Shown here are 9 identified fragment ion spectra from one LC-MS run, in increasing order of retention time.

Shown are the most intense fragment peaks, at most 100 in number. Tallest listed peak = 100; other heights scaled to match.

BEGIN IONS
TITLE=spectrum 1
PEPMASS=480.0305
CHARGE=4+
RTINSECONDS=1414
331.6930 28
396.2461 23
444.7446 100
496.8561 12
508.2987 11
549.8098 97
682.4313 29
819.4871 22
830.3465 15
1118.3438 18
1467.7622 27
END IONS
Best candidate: IIRVEAHPIPEHPRPR, probability 0.90
Peak assignments: 331.6930 (y5^2) | 444.7446 (y7^2) | 549.8098 (y9^2) | 682.4313 (b6) | 819.4871 (b7) | 508.2987 (y4-NH3)

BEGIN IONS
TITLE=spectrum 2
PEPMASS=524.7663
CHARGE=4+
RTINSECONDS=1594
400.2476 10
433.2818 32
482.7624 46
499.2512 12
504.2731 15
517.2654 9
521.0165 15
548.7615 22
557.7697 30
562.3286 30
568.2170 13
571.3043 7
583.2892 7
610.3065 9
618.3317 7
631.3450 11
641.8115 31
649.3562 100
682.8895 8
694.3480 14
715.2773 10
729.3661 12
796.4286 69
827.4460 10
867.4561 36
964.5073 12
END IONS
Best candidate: QAGEEAM[Oxidation]KLASPAFSEASKK, probability 0.90
Peak assignments: 433.2818 (y4) | 562.3286 (y5) | 649.3562 (y6) | 796.4286 (y7) | 867.4561 (y8) | 964.5073 (y9) | 482.7624 (y9^2) | 618.3317 (y12^2) | 504.2731 (y14^3) | 631.3450 (y6-H2O) | 517.2654 (y10-H2O^2) | 715.2773 (b7-H2O) | 557.7697 (b11-H2O^2) | 641.8115 (b13-H2O^2)

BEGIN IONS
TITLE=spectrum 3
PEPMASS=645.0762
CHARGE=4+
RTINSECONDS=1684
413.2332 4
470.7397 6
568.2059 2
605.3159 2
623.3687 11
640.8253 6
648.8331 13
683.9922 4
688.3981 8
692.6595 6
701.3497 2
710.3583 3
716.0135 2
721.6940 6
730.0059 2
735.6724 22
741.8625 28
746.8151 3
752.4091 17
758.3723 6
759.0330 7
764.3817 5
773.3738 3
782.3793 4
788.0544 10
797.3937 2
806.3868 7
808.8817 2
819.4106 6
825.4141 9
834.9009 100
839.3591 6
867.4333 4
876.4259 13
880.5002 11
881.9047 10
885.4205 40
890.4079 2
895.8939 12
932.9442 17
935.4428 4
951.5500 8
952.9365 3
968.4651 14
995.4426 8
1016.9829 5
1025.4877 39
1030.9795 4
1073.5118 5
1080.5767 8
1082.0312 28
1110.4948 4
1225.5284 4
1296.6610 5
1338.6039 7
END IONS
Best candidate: SKAQINATFNRYQDDHGEEILK, probability 0.99
Peak assignments: 688.3981 (y6) | 413.2332 (y7^2) | 470.7397 (y8^2) | 808.8817 (y13^2) | 932.9442 (y15^2) | 968.4651 (y16^2) | 1025.4877 (y17^2) | 683.9922 (y17^3) | 1082.0312 (y18^2) | 721.6940 (y18^3) | 764.3817 (y19^3) | 788.0544 (y20^3) | 819.4106 (b14^2) | 692.6595 (b18^3) | 735.6724 (b19^3) | 773.3738 (b20^3) | 1016.9829 (y17-NH3^2) | 1073.5118 (y18-NH3^2) | 640.8253 (parent-NH3^4)

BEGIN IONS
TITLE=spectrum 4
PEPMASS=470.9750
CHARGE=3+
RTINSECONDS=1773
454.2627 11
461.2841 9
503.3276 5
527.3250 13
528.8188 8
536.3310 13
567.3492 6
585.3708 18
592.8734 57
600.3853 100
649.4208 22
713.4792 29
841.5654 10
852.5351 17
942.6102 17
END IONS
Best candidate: LLLETKIPSIRK, probability 0.99
Peak assignments: 503.3276 (y4) | 600.3853 (y5) | 841.5654 (y7) | 942.6102 (y8) | 536.3310 (y9^2) | 592.8734 (y10^2) | 649.4208 (y11^2) | 527.3250 (y9-H2O^2)

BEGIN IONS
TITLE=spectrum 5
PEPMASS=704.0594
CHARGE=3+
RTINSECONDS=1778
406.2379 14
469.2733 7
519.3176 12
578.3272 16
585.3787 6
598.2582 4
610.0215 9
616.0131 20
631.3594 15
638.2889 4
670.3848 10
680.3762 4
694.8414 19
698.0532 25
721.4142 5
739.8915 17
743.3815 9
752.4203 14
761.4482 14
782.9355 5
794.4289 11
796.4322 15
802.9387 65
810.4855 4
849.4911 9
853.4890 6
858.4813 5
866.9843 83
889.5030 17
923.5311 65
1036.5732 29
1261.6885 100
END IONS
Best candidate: TYLKTNKPQFQEIIASTK, probability 0.99
Peak assignments: 406.2379 (y4) | 519.3176 (y5) | 761.4482 (y7) | 889.5030 (y8) | 1036.5732 (y9) | 1261.6885 (y11) | 752.4203 (y13^2) | 802.9387 (y14^2) | 866.9843 (y15^2) | 578.3272 (y15^3) | 923.5311 (y16^2) | 849.4911 (b7) | 739.8915 (b12^2) | 796.4322 (b13^2) | 794.4289 (y14-NH3^2) | 858.4813 (y15-NH3^2) | 698.0532 (parent-H2O^3) | 743.3815 (int. PQFQEI)

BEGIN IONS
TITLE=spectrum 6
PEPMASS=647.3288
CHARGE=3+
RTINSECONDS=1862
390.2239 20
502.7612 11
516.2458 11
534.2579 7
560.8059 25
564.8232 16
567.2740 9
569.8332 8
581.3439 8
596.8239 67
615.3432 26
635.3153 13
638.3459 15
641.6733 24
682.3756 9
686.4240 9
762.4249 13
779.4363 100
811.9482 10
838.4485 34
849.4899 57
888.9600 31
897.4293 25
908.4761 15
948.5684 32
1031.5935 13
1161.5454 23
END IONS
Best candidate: YTGKKFC[Carbamidomethyl]FEPTSFTVK, probability 0.90
Peak assignments: 682.3756 (y6) | 779.4363 (y7) | 390.2239 (y7^2) | 908.4761 (y8) | 888.9600 (y15^2) | 1161.5454 (b9) | 897.4293 (b15^2) | 534.2579 (int. PTSFT)

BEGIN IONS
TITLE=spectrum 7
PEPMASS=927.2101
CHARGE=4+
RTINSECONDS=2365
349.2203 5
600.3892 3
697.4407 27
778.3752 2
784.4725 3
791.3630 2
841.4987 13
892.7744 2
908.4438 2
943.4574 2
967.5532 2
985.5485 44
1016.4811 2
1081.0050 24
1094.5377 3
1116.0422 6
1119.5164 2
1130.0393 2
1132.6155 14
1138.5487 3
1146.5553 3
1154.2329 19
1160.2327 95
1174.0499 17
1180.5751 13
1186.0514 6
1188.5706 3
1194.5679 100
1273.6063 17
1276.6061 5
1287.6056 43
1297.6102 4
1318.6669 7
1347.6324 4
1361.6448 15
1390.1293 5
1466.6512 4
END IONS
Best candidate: LNPTPRPTTSPC[Carbamidomethyl]FEGRWNFEWFGSGSPGLLAAR, probability 0.90
Peak assignments: 600.3892 (y6) | 697.4407 (y7) | 349.2203 (y7^2) | 784.4725 (y8) | 841.4987 (y9) | 985.5485 (y11) | 1132.6155 (y12) | 1318.6669 (y13) | 1160.2327 (y31^3) | 1130.0393 (b19^2) | 1194.5679 (b20^2) | 1287.6056 (b21^2) | 1154.2329 (b31^3) | 791.3630 (b14-NH3^2) | 1186.0514 (b20-NH3^2)

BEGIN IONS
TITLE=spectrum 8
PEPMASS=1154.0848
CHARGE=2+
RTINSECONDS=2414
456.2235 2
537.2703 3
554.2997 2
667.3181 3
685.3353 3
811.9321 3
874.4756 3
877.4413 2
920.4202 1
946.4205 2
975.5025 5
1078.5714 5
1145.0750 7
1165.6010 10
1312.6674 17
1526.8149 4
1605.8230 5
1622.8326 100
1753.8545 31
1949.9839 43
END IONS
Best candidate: QTGAPVMPNVFSGFNGVTASVAR, probability 0.90
Peak assignments: 874.4756 (y9) | 1078.5714 (y11) | 1165.6010 (y12) | 1312.6674 (y13) | 1622.8326 (y16) | 877.4413 (y17^2) | 1949.9839 (y19) | 975.5025 (y19^2) | 554.2997 (b6) | 685.3353 (b7) | 537.2703 (b6-NH3) | 1145.0750 (parent-H2O^2)

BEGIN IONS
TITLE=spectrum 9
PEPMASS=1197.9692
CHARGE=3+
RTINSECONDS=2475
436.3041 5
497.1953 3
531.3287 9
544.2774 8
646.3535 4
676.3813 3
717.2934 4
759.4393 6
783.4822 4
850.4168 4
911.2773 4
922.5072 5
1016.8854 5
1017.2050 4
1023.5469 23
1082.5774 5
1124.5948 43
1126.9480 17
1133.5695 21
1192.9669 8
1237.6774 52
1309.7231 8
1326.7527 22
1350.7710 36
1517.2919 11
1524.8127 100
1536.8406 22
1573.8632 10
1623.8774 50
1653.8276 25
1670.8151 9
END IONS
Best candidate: TISNQPPLKFSLPSDNTQSWLLTTYLDKDLR, probability 0.90
Peak assignments: 531.3287 (y4) | 646.3535 (y5) | 759.4393 (y6) | 922.5072 (y7) | 1023.5469 (y8) | 1124.5948 (y9) | 1237.6774 (y10) | 1350.7710 (y11) | 1536.8406 (y12) | 1623.8774 (y13) | 1133.5695 (y19^2) | 1524.8127 (y26^2) | 544.2774 (b5) | 1326.7527 (b12) | 1309.7231 (b12-NH3)

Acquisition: Species of origin: Arabidopsis thaliana. The sample: strain: Col-0; time: 2.5 weeks growth; medium: soil, 16 hour photoperiod. Protease: trypsin. These spectra were measured on Q Exactive.